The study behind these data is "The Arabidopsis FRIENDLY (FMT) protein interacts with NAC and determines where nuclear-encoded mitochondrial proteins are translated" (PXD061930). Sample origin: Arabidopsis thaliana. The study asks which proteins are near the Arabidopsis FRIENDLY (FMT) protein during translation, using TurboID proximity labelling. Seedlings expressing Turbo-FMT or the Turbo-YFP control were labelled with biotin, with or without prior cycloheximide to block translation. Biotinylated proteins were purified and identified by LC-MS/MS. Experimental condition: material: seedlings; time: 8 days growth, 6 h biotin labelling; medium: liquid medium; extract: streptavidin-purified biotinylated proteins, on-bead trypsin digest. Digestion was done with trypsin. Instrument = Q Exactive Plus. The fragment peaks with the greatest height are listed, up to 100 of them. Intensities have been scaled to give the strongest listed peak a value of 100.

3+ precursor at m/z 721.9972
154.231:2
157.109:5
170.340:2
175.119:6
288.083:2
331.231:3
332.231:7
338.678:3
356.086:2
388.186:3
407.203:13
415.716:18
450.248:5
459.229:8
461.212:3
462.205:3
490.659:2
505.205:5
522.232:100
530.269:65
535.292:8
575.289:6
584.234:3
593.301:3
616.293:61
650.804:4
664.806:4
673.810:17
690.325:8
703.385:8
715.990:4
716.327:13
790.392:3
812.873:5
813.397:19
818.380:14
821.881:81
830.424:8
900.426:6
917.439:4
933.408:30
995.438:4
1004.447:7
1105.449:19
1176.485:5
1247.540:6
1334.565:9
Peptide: RYSDPAQN[Deamidated]GDAASPGSGSNRR
Reliability: 99%
Close rivals: -
Molecular formula: C85H134N32O35; Backbone bonds with an ion: 12 of 20; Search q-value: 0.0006; Order not fixed by the main ion series: Y2-S3, P5-A6, G9-D10, P14-G15, S16-R20
Peak annotations: 522.232 (b4), 821.881 (y17++), 530.269 (y11++), 616.293 (y13++), 933.408 (b8), 1105.449 (b10), 813.397 (y8-NH3), 415.716 (y8++), 673.810 (y14++), 818.380 (b7), 716.327 (p-NH3+++), 407.203 (b3), 1334.565 (b13), 459.229 (y9++), 690.325 (b6), 830.424 (y8), 1004.447 (y20++), 900.426 (y9-NH3), 1247.540 (b12), 175.119 (y1), 1176.485 (b11), 505.205 (b4-NH3), 812.873 (y17-H2O++), 157.109 (y1-H2O), 715.990 (p-H2O+++), 664.806 (y14-H2O++), 995.438 (b20++), 584.234 (int(PAQN[Deamidated]GD)), 338.678 (y6++), 288.083 (int(N[Deamidated]GD))